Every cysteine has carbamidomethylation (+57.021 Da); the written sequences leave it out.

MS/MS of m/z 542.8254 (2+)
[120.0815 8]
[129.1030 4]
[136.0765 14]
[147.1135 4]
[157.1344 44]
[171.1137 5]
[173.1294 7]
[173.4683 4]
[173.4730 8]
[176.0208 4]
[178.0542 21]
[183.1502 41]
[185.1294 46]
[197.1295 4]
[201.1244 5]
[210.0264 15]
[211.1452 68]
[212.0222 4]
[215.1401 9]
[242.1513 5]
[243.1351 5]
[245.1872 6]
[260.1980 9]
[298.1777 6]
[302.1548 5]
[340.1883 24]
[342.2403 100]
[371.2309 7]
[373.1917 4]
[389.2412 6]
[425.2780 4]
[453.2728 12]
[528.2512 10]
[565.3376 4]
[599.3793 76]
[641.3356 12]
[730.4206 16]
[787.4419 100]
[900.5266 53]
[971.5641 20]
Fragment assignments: 147.1135 -> y1 +K, 260.1980 -> y2 +I, 389.2412 -> y3 +E, 599.3793 -> y5 +PL, 730.4206 -> y6 +M, 787.4419 -> y7 +G, 900.5266 -> y8 +I, 971.5641 -> y9 +A, 185.1294 -> b2 +LA, 129.1030 -> y1-H2O, 371.2309 -> y3-H2O, 157.1344 -> a2, 171.1137 -> int. IG, 183.1502 -> int. PL-CO, 211.1452 -> int. PL, 215.1401 -> int. LE-CO, 242.1513 -> int. AIG, 243.1351 -> int. LE, 302.1548 -> int. IGM, 340.1883 -> int. PLE, 373.1917 -> int. AIGM, 453.2728 -> int. PLEI
Sequence: LAIGMPLEIK
Estimated confidence: 99%
Monoisotopic mass: 1083.6362 Da
Mass error: +0.0 ppm
Bond coverage: 8 of 9
Protein match: DNA-directed RNA polymerase subunit alpha (rpoA, Q1Q168)
Neutral mass: 1083.636 Da
Specificity: one end was not made by the enzyme
Residues the ladder does not order: P6-L7

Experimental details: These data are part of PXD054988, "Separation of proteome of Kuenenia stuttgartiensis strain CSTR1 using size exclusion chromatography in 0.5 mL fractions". The sample was sourced from Candidatus Kuenenia stuttgartensis. The protein sample was treated with trypsin for digestion. The instrument in this experiment was Orbitrap Fusion; ions were fragmented by HCD.